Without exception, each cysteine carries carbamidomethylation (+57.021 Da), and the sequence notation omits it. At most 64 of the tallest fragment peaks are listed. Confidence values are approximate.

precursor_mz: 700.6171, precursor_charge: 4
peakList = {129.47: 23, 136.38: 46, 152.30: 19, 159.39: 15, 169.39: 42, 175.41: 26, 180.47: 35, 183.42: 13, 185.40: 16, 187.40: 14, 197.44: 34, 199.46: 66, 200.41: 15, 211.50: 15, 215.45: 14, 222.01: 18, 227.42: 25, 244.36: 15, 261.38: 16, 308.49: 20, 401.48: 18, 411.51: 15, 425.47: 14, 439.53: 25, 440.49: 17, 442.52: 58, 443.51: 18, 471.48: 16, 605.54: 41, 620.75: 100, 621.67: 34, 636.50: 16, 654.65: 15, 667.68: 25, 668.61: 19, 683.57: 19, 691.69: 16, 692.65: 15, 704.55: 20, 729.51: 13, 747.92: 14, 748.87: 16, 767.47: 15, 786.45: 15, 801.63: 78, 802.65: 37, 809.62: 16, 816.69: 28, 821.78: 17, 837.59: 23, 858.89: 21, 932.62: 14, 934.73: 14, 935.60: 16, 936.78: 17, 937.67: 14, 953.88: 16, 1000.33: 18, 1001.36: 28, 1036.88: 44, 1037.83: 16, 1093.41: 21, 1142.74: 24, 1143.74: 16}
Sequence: IIM[Oxidation]EYLDERFPHPPLMPVYPVAR (confident, 98%)
Mods: oxidation on M3
Elemental formula: C131H199N31O33S2
Backbone bonds with an ion: 10 of 22
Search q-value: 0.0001
Neutral mass: 2798.439 Da
Annotation: Imm-Y 136.38 | y1 175.41 | a2 199.46 | y4++ 222.01 | b2 227.42 | y7++ 401.48 | y4-NH3 425.47 | y4 442.52 | y4 isotope 443.51 | y5 605.54 | y11++ 620.75 | y16+++ 636.50 | y6 704.55 | y7 801.63 | y7 isotope 802.65 | y21+++ 858.89 | y8 932.62 | b15++ 934.73 | y16++ 953.88 | b16++ 1000.33 | y10 1142.74 | y10 isotope 1143.74

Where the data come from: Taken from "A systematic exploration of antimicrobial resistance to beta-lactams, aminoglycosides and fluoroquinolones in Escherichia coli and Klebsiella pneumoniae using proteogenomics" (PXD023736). This sample is of Escherichia coli origin. Experimental condition: material: cell pellet; medium: Mueller-Hinton II broth; time: overnight culture. The protease used was trypsin. Spectra were acquired by HCD fragmentation; the instrument was Orbitrap Fusion Lumos. Fragment masses are of low resolution, good to about 0.5 m/z.